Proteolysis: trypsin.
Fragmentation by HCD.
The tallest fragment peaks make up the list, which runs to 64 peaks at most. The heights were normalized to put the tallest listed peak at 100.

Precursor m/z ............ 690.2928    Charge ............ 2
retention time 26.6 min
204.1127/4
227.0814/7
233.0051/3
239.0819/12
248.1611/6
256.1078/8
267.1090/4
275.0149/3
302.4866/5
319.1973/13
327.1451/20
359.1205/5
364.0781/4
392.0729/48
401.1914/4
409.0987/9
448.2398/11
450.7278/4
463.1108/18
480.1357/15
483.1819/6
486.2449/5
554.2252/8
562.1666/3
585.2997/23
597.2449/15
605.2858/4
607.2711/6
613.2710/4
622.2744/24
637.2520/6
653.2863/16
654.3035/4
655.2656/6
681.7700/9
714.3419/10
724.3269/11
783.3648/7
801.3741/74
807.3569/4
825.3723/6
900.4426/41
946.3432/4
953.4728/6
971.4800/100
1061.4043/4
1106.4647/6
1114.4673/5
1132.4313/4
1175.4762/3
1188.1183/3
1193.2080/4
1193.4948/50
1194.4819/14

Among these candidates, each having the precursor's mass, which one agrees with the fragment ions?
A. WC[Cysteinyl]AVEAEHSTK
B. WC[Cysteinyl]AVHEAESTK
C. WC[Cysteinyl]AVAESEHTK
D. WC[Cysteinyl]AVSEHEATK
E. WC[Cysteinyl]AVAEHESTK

Final answer: D, WC[Cysteinyl]AVSEHEATK. Number of matched b and y ions: 12 for A, 12 for B, 12 for C, 16 for D and 12 for E.

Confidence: highly likely
Assigned peaks: y2 = 248.1611; y3 = 319.1973; y4 = 448.2398; y5 = 585.2997; y6 = 714.3419; y7 = 801.3741; y7++ = 401.1914; y8 = 900.4426; y8++ = 450.7278; y9 = 971.4800; y9++ = 486.2449; y10 = 1193.4948; y10++ = 597.2449; b2 = 409.0987; b3 = 480.1357; b9 = 1132.4313; y7-H2O = 783.3648; y9-H2O = 953.4728; y10-H2O = 1175.4762; p-NH3++ = 681.7700; internal EH = 267.1090; internal SEHE = 483.1819